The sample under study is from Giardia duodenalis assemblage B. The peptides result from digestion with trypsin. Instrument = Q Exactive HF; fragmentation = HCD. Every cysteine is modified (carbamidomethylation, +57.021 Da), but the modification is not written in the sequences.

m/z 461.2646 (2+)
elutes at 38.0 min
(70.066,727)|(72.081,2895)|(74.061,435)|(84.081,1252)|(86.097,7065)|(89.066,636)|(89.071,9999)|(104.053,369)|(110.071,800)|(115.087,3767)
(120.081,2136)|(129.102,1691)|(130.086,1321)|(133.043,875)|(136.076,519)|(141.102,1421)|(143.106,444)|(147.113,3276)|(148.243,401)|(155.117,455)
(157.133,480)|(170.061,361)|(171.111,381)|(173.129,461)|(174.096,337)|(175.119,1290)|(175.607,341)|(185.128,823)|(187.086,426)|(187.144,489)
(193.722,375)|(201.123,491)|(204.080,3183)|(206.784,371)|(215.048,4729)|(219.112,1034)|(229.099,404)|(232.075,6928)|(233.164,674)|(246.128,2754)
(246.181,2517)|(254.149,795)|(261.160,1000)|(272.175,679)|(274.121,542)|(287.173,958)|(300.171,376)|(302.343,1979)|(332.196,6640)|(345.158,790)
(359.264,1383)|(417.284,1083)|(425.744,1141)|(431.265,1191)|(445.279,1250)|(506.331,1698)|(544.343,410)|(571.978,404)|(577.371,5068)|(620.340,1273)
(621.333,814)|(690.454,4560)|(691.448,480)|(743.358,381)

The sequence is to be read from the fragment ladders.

The neutral mass of the precursor (m/z 461.2646, 2+) is 920.515 Da.

y ladder (C-terminus first), start = water + proton (19.018):
y1 147.113: +128.095 = K
y2 246.181: +99.068 = V
y3 359.264: +113.083 = L/I
y4 506.331: +147.067 = F
y5 577.371: +71.040 = A
y6 690.454: +113.083 = L/I
How far from the last y ion to MH+? 231.07 = a gap that may be A + C(+57.02) (this step gives no order)

Stepping through the b ions from the N-terminus, beginning from a proton (1.007):
b2 232.075: +231.068 = a gap that may be A + C(+57.02) (this step gives no order)
b3 345.158: +113.083 = L/I

Together the steps give <gap 231.068>LAFLVK, with each open stretch written as its mass. Each L may be isoleucine.

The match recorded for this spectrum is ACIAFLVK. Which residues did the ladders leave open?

231.068 = AC(cam) (calculated 231.068)
Calculated mass 920.515 Da; observed 920.515 Da.

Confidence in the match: firm, 99%
Interpreted peaks: 72.081 [imm V], 84.081 [imm K-NH3], 86.097 [imm L/I], 120.081 [imm F], 129.102 [y1-H2O], 130.086 [y1-NH3], 133.043 [imm C(cam)], 147.113 [y1], 157.133 [internal-IA-CO], 185.128 [internal-IA], 204.080 [a2], 219.112 [internal-AF], 232.075 [b2], 233.164 [internal-FL-CO], 246.128 [internal-CI-CO], 246.181 [y2], 261.160 [internal-FL], 274.121 [internal-CI], 332.196 [internal-IAF], 345.158 [b3], 359.264 [y3], 425.744 [y7(2+)], 431.265 [internal-AFLV], 445.279 [internal-IAFL], 506.331 [y4], 577.371 [y5], 690.454 [y6]